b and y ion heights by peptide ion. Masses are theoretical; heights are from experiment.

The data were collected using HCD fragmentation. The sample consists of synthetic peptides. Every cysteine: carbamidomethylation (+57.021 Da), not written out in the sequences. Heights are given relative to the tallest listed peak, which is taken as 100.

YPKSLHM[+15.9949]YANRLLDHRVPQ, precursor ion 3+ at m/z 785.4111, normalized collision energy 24
147.076 [8.5%] "y1"
244.129 [16.3%] "y2"
261.123 [10.5%] "b2"
389.218 [18.1%] "b3"
476.250 [6.7%] "b4"
589.334 [7.5%] "b5"
636.358 [83.4%] "y5"
741.402 [3.6%] "y12^2"
745.882 [3.1%] "b12^2"
751.385 [3.0%] "y6"
814.920 [8.8%] "y13^2"
859.938 [100.0%] "b14^2"
883.449 [26.3%] "y14^2"
939.991 [12.4%] "y15^2"
983.507 [39.3%] "y16^2"
1047.555 [24.9%] "y17^2"
1056.052 [6.5%] "b17^2"
1096.081 [4.0%] "y18^2"

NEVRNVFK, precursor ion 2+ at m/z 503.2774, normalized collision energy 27
147.113 [87.1%] "y1"
244.093 [27.6%] "b2"
294.181 [53.5%] "y2"
307.156 [4.0%] "b5^2"
343.161 [4.2%] "b3"
356.690 [23.3%] "b6^2"
381.735 [51.0%] "y6^2"
393.250 [3.0%] "y3"
430.225 [3.3%] "b7^2"
446.256 [16.4%] "y7^2"
499.262 [6.1%] "b4"
507.293 [4.1%] "y4"
613.305 [20.4%] "b5"
663.394 [13.4%] "y5"
712.374 [89.8%] "b6"
762.462 [29.9%] "y6"
859.442 [100.0%] "b7"
891.505 [3.1%] "y7"

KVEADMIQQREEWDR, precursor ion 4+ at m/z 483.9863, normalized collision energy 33
175.119 [44.1%] "y1"
228.171 [1.9%] "b2"
290.146 [4.7%] "y2"
357.213 [3.8%] "b3"
394.205 [0.9%] "b7^2"
428.250 [4.0%] "b4"
445.709 [4.5%] "y6^2"
476.225 [8.3%] "y3"
509.739 [27.4%] "y7^2"
526.244 [2.6%] "y12^3"
543.277 [28.0%] "b5"
573.768 [100.0%] "y8^2"
600.314 [0.9%] "b10^2"
605.268 [2.1%] "y4"
630.310 [30.2%] "y9^2"
674.318 [24.3%] "b6"
695.830 [3.6%] "y10^2"
753.344 [0.9%] "y11^2"
787.402 [1.8%] "b7"

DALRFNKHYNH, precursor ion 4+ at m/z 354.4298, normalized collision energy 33
156.077 [100.0%] "y1"
187.071 [7.1%] "b2"
217.095 [2.9%] "y3^2"
270.120 [22.4%] "y2"
285.625 [38.5%] "y4^2"
320.488 [0.8%] "y7^3"
349.672 [2.7%] "y5^2"
372.521 [13.6%] "y8^3"
406.694 [2.5%] "y6^2"
410.216 [25.5%] "y9^3"
433.183 [28.1%] "y3"
433.895 [9.4%] "y10^3"
456.257 [1.0%] "b4"
480.228 [1.2%] "y7^2"
558.278 [0.7%] "y8^2"
570.242 [12.7%] "y4"
573.296 [1.2%] "b9^2"
698.337 [1.0%] "y5"

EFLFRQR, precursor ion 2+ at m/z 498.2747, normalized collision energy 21
175.119 [19.3%] "y1"
277.118 [11.0%] "b2"
303.178 [8.7%] "y2"
360.219 [12.4%] "y5^2"
390.202 [8.0%] "b3"
433.753 [100.0%] "y6^2"
606.347 [7.2%] "y4"
693.372 [8.9%] "b5"
821.430 [16.4%] "b6"

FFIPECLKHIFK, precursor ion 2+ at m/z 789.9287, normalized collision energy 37
147.113 [16.1%] "y1"
294.181 [27.8%] "y2"
295.144 [100.0%] "b2"
407.265 [6.3%] "y3"
473.271 [2.8%] "y7^2"
544.324 [31.1%] "y4"
586.318 [21.4%] "y9^2"
672.419 [9.4%] "y5"
785.503 [5.9%] "y6"
945.534 [13.9%] "y7"
1074.576 [7.6%] "y8"
1171.629 [42.3%] "y9"
1284.713 [3.3%] "y10"

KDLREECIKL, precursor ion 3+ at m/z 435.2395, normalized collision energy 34
132.102 [100.0%] "y1"
244.129 [9.1%] "b2"
260.197 [53.8%] "y2"
357.213 [2.3%] "b3"
386.203 [17.0%] "b6^2"
466.219 [46.4%] "b7^2"
474.253 [39.6%] "y7^2"
522.761 [18.3%] "b8^2"
530.795 [29.2%] "y8^2"
533.312 [4.2%] "y4"
586.808 [10.1%] "b9^2"
588.308 [64.0%] "y9^2"
642.357 [4.2%] "b5"
771.400 [7.9%] "b6"
931.430 [7.7%] "b7"
947.498 [3.1%] "y7"
1044.514 [8.7%] "b8"

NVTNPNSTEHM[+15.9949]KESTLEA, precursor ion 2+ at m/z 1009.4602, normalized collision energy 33
214.119 [100.0%] "b2"
219.098 [4.3%] "y2"
315.166 [31.5%] "b3"
332.182 [7.5%] "y3"
429.209 [11.2%] "b4"
795.359 [27.1%] "y14^2"
902.905 [8.0%] "y16^2"
924.434 [5.9%] "y8"
1061.493 [15.7%] "y9"
1291.583 [6.2%] "y11"
1589.711 [17.7%] "y14"

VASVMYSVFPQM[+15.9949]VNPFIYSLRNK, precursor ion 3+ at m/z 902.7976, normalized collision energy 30
147.113 [10.2%] "y1"
171.113 [26.5%] "b2"
258.145 [28.5%] "b3"
617.373 [18.4%] "y5"
780.436 [28.4%] "y6"
861.953 [100.0%] "y14^2"
893.520 [13.4%] "y7"
935.488 [51.9%] "y15^2"
985.022 [12.0%] "y16^2"
1028.538 [26.1%] "y17^2"
1110.070 [27.1%] "y18^2"
1137.641 [46.4%] "y9"
1175.590 [14.1%] "y19^2"
1251.684 [22.8%] "y10"
1722.900 [18.2%] "y14"